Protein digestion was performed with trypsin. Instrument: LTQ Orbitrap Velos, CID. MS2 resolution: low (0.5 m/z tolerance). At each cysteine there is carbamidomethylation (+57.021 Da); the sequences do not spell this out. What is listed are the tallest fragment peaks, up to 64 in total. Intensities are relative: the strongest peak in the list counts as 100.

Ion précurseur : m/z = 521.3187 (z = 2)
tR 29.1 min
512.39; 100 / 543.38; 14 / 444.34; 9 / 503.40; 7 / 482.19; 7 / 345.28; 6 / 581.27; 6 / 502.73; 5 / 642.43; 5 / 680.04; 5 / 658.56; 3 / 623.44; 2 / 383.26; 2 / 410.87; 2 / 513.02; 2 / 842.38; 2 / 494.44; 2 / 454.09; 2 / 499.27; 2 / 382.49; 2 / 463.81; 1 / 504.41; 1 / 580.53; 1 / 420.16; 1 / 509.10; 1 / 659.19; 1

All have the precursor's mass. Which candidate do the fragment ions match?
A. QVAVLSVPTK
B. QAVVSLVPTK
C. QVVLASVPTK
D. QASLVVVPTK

D = QASLVVVPTK.

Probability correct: 0.99
Labelled peaks: 512.39 -> p-H2O(2+), 543.38 -> y5, 444.34 -> y4, 482.19 -> b5-NH3, 345.28 -> y3, 581.27 -> b6-NH3, 642.43 -> y6, 383.26 -> b4-NH3, 499.27 -> b5